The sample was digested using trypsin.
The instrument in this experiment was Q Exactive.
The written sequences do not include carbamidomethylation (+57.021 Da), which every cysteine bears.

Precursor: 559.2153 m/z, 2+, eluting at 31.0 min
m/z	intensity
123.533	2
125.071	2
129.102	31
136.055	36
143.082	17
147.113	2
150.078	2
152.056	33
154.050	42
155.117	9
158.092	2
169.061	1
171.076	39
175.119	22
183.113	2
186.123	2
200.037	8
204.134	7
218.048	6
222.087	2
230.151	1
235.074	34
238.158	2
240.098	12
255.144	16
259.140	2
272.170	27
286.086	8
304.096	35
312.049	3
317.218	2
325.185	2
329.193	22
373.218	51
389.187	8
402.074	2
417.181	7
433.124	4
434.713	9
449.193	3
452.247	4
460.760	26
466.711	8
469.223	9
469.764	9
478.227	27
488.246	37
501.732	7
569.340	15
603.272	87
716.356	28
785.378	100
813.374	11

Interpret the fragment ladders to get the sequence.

The precursor ion at m/z 559.2153 carries charge 2+, so its neutral mass is 1116.416 Da.

y series, read from the C-terminus, starting from water plus a proton (19.018):
y1 175.119: +156.101 = R
y2 272.170: +97.051 = P
y3 373.218: +101.048 = T
y4 488.246: +115.028 = D
y5 603.272: +115.026 = D
y6 716.356: +113.084 = L/I
Interval from the last y ion to the full peptide (MH+): 401.07 = unidentified residues

b series, N-terminal end first, starting from the mass of a proton (1.007):
b2 235.074: +234.067 = perhaps M(+15.99) + S (order unknown)
b3 402.074: +167.000 = S(+79.97)

These singly charged ions give only part of the sequence: {234.067}S(ph)LDDTPR. Each L may be isoleucine.

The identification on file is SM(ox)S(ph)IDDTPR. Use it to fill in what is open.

The gap of 234.067 is SM(ox), calculated 234.067.
Peptide mass: 1116.416 Da (calculated).

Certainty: 0.99
Fragment assignments:
175.119 y1
272.170 y2
373.218 y3
488.246 y4
603.272 y5
716.356 y6
235.074 b2
402.074 b3
158.092 y1-17
255.144 y2-17
785.378 y7-98
466.711 y8-98^2+
171.076 b2-64
304.096 b3-98
417.181 b4-98